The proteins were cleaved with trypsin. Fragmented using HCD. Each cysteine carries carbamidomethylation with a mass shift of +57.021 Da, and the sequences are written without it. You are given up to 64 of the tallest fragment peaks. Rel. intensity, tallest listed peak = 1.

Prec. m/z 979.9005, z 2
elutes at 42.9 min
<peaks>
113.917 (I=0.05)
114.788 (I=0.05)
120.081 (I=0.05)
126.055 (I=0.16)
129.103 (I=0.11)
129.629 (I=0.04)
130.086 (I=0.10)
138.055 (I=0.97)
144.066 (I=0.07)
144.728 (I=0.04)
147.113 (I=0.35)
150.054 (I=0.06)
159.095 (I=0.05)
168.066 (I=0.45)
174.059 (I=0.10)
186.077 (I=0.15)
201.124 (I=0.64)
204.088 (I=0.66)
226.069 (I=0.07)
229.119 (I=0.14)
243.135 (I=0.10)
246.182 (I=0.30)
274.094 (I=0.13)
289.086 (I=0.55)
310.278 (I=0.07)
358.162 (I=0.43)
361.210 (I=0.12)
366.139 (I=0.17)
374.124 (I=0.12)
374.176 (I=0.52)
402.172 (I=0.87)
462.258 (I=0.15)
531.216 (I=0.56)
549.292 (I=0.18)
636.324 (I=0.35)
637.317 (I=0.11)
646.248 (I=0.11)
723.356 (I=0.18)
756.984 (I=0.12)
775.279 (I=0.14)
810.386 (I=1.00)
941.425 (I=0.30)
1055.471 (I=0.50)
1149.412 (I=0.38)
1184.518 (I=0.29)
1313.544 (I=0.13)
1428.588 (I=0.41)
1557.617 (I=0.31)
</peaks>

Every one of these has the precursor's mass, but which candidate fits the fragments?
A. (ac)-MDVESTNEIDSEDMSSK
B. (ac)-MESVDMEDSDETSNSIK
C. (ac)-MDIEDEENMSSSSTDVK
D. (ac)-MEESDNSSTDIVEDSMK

Selected: C, (ac)-MDIEDEENMSSSSTDVK. Matched b and y ion counts: 3 for A, 2 for B, 21 for C and 2 for D.

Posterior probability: 99%
Peaks accounted for: y1-H2O at 129.103, y1-NH3 at 130.086, y1 at 147.113, b1 at 174.059, int(DI-CO) at 201.124, int(DI) at 229.119, int(IE) at 243.135, y2 at 246.182, b2 at 289.086, int(DIE) at 358.162, y3 at 361.210, a3 at 374.176, b3 at 402.172, y4 at 462.258, b4 at 531.216, y5 at 549.292, y6 at 636.324, b5 at 646.248, y7 at 723.356, b6 at 775.279, y8 at 810.386, y9 at 941.425, y10 at 1055.471, b9 at 1149.412, y11 at 1184.518, y12 at 1313.544, y13 at 1428.588, y14 at 1557.617